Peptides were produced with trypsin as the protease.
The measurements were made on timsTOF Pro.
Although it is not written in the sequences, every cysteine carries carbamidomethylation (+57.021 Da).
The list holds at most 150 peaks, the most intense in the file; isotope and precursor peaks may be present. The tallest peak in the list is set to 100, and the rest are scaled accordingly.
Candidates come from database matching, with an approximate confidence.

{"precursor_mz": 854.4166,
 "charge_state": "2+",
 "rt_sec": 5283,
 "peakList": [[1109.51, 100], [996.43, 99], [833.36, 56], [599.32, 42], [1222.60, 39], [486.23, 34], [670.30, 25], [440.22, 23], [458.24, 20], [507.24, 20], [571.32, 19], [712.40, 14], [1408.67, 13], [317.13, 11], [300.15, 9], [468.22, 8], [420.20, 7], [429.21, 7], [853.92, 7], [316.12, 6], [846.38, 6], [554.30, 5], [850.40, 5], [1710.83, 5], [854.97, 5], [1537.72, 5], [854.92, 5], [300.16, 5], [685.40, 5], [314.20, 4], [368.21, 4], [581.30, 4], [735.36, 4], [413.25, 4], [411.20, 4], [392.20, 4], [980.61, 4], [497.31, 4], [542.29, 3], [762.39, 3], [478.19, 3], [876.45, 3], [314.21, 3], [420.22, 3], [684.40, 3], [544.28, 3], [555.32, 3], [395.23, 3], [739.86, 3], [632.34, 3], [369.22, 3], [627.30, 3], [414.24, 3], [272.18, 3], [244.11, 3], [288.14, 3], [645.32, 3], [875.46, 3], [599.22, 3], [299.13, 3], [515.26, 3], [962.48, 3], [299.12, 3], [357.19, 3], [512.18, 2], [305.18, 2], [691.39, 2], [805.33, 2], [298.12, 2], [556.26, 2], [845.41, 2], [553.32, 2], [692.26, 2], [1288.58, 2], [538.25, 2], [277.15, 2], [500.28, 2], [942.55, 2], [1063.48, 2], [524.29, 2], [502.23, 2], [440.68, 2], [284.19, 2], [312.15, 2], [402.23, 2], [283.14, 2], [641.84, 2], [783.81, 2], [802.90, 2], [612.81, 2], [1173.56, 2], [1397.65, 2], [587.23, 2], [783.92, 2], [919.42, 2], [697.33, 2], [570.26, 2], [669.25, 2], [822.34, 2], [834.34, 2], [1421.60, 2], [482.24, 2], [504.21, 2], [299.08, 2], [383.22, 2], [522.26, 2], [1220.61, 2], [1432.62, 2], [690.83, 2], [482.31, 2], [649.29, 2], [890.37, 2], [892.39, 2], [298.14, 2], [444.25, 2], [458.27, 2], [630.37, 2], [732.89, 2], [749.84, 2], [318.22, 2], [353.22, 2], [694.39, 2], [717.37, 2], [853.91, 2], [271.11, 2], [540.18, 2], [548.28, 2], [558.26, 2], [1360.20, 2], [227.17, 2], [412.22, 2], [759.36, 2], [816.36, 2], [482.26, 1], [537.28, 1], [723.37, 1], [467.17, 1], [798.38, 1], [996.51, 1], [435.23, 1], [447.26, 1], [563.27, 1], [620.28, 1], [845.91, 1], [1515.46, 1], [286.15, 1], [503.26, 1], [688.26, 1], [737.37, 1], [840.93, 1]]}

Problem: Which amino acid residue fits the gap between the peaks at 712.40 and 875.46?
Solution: The gap is 163.06, which matches tyrosine (Y), residue mass 163.06.

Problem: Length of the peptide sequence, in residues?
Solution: It contains 14 residues.

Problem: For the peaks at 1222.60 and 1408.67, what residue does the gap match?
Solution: Here the gap is 186.07, a match for tryptophan (W) with its residue mass of 186.08.

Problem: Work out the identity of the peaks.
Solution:
int(II)	227.17
int(IY)	277.15
b3+	300.15
y3+	305.18
int(LEW-H2O)	411.20
int(WII)	413.25
y4+	420.20
int(LEW)	429.21
int(IYY)	440.22
a4+	458.24
b4-H2O+	468.22
b4+	486.23
y5+	507.24
int(LEWI)	542.29
a5+	571.32
b5-H2O+	581.30
b5+	599.32
y6+	670.30
a6+	684.40
b6-H2O+	694.39
b6+	712.40
y7+	833.36
precursor-H2O++	845.41
precursor-H2O++ isotope	845.91
b7+	875.46
y8+	996.43
y9+	1109.51
y10+	1222.60
y11+	1408.67
y12+	1537.72

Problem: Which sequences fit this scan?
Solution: GLEWIIYYYSDSAK (99%)

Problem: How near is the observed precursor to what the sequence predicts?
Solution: Using the theoretical m/z of 854.4169, one obtains an error of -0.3 ppm.